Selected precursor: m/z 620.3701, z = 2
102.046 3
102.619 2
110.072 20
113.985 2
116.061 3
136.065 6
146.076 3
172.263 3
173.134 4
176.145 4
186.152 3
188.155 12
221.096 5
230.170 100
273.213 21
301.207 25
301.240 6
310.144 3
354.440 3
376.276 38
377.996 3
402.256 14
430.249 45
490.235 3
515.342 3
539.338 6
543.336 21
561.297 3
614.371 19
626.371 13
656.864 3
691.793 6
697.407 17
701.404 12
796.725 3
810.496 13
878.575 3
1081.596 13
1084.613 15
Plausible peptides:
1. [TMT6plex]-AELASYK[TMT6plex]	near certain, 99%
Chemical formula: C51[13C]8H96N10[15N]2O16
Theoretical neutral mass: 1238.7276 Da
Error: -1.6 ppm
Matched intensity: 72%
Backbone bonds with an ion: 6 of 6
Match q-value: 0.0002
Protein match: A-kinase anchor protein 9 (AKAP9, Q99996)
Taxon: Homo sapiens
Stretches of unproven order: none
Fragment matches:
m/z 230.170: whole tag
m/z 273.213: a1
m/z 301.207: b1
m/z 376.276: y1
m/z 402.256: a2
m/z 430.249: b2
m/z 515.342: a3
m/z 539.338: y2
m/z 543.336: b3
m/z 614.371: b4
m/z 626.371: y3
m/z 697.407: y4
m/z 701.404: b5
m/z 810.496: y5

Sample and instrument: This sample is of Homo sapiens origin. Recorded for this sample: material: secretome (cell culture supernatant). Proteolysis: trypsin. The experiment used Q Exactive as its mass spectrometer.